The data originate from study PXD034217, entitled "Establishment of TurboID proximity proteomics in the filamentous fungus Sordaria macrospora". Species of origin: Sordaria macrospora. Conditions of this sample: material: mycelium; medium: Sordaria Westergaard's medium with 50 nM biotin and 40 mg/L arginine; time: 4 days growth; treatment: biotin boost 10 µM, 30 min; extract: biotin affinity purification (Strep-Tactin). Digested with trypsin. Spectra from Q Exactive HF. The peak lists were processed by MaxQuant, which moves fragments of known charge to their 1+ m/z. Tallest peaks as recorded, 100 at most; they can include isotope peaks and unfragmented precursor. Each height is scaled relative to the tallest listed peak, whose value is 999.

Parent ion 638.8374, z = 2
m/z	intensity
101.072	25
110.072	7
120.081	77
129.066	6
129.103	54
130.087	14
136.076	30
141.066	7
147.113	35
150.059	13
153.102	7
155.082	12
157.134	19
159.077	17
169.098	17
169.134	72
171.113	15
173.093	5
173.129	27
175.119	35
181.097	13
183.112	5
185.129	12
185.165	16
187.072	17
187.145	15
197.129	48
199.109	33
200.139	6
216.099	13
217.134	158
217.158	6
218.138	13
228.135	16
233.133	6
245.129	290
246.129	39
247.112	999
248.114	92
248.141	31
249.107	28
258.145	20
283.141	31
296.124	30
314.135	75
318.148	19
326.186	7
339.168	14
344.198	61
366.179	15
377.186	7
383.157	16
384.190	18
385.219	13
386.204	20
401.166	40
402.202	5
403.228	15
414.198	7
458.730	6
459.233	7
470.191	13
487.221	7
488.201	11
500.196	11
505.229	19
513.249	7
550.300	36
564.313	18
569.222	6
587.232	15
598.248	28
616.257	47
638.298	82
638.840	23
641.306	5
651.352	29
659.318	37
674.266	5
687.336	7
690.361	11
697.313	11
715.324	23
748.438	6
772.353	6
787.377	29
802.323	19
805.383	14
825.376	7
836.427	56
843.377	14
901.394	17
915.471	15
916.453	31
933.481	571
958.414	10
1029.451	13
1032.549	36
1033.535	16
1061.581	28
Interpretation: FPVPGQTFQQK [99%]
Modified residues: none | Error: -0.7 ppm | Bond coverage: 7 of 10 | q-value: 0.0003 | Taxon: Sordaria macrospora | Neutral mass: 1275.660 Da
What each peak is:
147.113,y(1)
403.228,y(3)
550.300,y(4)
651.352,y(5)
836.427,y(7)
933.481,y(8)
1032.549,y(9)
245.129,b(2)
344.198,b(3)
129.103,y(1)-H2O
130.087,y(1)-NH3
258.145,y(2)-NH3
385.219,y(3)-H2O
386.204,y(3)-NH3
915.471,y(8)-H2O
916.453,y(8)-NH3
458.730,y(8)-NH3^2+
326.186,b(3)-H2O
217.134,a(2)
638.840,parent^2+
283.141,PGQ internal
377.186,QTF internal
384.190,PGQT internal
659.318,PGQTFQ internal
101.072,imm. Q
120.081,imm. F
218.138,a(2) isotope
459.233,y(8)-NH3^2+ isotope